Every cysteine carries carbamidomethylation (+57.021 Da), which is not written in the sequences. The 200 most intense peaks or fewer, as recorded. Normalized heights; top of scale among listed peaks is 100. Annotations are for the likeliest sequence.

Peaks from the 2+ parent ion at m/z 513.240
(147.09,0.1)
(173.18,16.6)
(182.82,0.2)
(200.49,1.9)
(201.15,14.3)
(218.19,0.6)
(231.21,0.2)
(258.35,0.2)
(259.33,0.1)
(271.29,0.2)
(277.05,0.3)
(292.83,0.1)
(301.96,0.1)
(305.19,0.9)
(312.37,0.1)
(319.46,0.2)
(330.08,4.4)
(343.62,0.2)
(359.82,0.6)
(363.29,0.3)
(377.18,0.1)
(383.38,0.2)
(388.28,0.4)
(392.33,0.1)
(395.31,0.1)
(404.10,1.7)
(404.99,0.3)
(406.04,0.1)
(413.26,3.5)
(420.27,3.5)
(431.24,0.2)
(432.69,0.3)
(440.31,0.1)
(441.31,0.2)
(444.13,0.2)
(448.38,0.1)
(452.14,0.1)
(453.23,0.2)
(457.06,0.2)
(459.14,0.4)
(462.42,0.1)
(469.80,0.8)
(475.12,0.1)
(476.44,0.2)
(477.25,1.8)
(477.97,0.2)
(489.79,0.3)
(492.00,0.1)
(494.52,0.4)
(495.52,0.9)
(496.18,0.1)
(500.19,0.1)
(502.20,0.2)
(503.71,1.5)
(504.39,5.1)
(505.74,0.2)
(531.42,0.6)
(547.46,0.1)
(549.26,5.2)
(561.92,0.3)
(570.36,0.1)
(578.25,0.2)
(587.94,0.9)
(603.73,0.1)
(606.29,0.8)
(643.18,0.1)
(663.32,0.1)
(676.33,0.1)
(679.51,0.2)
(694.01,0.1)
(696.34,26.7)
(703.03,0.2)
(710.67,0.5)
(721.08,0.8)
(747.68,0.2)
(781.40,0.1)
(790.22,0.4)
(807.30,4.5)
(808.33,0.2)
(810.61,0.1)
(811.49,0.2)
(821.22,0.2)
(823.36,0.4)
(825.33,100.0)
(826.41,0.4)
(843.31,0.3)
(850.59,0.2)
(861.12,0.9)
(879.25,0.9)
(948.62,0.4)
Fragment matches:
mz,ion
420.27,y(4)
549.26,y(5) +E
696.34,y(6) +F
825.33,y(7) +E
413.26,y(7)^2
201.15,b(2) +SI
330.08,b(3) +E
807.30,y(7)-18
173.18,a(2)
504.39,prec-18^2
826.41,y(7)+i
Match: SIEFEDSAK 99%
Calculated mass: 1024.4713 Da; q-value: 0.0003; Protein: Chaperonin (Os05g0540300, A0A0P0WQG6); Order not fixed by the main ion series: S1-I2, D6-K9

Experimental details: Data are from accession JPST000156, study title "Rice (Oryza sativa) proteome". The sample is from Oryza sativa. Experimental condition: material: undifferentiated cultured cells; extract: tryptic digest; fraction: IEF fraction 1. Digestion of the proteins employed trypsin. Spectrometer: LTQ Orbitrap. Fragments were measured at unit resolution, so match them within 0.5 m/z.